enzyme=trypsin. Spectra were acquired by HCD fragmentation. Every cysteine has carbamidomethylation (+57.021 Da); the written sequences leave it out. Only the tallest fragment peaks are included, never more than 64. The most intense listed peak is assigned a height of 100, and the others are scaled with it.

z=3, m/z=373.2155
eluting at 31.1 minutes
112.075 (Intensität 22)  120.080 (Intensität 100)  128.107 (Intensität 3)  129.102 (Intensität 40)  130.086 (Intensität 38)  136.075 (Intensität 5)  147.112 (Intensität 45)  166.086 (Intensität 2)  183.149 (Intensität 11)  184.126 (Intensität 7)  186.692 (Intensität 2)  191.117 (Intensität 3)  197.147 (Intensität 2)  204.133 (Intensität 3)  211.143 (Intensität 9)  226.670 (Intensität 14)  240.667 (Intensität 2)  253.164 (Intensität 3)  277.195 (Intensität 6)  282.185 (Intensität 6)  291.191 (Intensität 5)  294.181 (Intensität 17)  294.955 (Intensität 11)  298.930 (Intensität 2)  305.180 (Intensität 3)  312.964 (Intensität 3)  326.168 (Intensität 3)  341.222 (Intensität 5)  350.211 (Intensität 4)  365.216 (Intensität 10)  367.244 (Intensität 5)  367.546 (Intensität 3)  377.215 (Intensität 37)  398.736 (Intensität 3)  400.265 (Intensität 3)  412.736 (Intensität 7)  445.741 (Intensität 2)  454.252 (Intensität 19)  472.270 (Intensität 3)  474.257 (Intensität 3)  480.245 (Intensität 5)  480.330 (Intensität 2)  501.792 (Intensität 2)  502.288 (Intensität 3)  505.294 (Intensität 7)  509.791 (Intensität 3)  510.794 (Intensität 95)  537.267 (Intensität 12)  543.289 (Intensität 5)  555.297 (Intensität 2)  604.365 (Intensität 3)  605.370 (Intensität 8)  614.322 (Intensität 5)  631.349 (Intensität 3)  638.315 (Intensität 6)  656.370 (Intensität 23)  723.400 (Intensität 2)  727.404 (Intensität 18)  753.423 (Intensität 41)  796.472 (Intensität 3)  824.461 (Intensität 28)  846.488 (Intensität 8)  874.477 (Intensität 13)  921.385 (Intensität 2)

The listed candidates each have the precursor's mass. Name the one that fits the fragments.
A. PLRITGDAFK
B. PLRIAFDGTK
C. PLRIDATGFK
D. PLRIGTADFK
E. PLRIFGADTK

Option A: PLRITGDAFK. Matched b and y fragment ions: 18 for A, 10 for B, 12 for C, 13 for D and 9 for E.

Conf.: 0.99
What each peak is:
147.112	y1
294.181	y2
365.216	y3
480.245	y4
537.267	y5
638.315	y6
454.252	y8++
510.794	y9++
211.143	b2
367.244	b3
184.126	b3++
480.330	b4
240.667	b4++
291.191	b5++
753.423	b7
377.215	b7++
824.461	b8
412.736	b8++
129.102	y1-H2O
130.086	y1-NH3
445.741	y8-NH3++
501.792	y9-H2O++
282.185	b5-H2O++
183.149	a2
120.080	F immonium